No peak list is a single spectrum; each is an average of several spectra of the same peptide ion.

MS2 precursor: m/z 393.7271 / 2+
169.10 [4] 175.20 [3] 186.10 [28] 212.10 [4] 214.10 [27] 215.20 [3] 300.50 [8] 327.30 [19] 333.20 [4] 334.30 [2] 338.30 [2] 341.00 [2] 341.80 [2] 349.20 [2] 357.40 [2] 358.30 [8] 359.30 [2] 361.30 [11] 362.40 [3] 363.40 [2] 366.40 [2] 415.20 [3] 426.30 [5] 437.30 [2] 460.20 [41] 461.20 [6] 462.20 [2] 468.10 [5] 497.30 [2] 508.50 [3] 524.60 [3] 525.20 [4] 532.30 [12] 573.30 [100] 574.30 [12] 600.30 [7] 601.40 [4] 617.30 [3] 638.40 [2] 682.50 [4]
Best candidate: NVIVADR (98%)
Modified residues: none; Molecular formula: C33H59N11O11; Theoretical neutral mass: 785.4396 Da; Protein: Starvation-sensing protein RspB (rspB, P38105); Residues: 188-194; Species: Escherichia coli
Assigned peaks:
175.20: y1
361.30: y3
460.20: y4
573.30: y5
214.10: b2
327.30: b3
426.30: b4
497.30: b5
186.10: a2
362.40: y3 M+1
461.20: y4 M+1
574.30: y5 M+1

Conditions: The biological material was derived from Escherichia coli. Method used for fragmentation: CID. Fragment masses are of low resolution, good to about 0.5 m/z.